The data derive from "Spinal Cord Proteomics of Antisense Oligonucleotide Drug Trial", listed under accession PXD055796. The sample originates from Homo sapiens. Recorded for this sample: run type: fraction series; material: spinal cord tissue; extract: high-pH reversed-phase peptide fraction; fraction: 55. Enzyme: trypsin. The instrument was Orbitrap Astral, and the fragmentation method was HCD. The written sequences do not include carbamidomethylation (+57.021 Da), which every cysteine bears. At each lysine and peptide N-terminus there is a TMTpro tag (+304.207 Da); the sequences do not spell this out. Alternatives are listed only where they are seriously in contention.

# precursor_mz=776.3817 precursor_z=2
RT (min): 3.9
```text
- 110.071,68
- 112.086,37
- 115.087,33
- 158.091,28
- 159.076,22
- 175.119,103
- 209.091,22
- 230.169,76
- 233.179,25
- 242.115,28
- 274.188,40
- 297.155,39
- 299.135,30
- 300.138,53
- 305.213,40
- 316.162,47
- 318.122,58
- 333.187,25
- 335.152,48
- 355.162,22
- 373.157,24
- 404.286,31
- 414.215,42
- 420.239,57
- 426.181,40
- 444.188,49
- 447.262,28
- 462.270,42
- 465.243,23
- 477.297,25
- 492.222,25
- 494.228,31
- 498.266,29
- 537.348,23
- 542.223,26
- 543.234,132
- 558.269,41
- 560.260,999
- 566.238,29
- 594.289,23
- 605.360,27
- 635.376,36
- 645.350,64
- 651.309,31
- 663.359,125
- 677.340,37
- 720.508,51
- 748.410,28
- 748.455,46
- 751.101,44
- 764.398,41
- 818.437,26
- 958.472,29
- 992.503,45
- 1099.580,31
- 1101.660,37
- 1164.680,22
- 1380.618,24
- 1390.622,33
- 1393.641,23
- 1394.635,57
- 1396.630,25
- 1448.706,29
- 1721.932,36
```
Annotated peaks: {"175.119": "y1 +R", "335.152": "y2 +C", "560.260": "y4 +PQ", "958.472": "y8", "465.243": "b1 +C", "594.289": "b2 +E", "651.309": "b3 +G", "764.398": "b4 +L", "992.503": "b6 +LD", "158.091": "y1-NH3", "318.122": "y2-NH3", "543.234": "y4-NH3", "112.086": "immonium R-NH3", "305.213": "intact tag"}
Best hit: CEGLLDPQCR
Est. probability: 99%
Alternatives: n/a
Modifications: only the fixed ones; Precursor error: -1.1 ppm; Explained intensity: 47%; Bonds covered: 7 of 9; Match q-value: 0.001; Taxon: Homo sapiens; Observed mass: 1550.749 Da; Specificity: one end was not made by the enzyme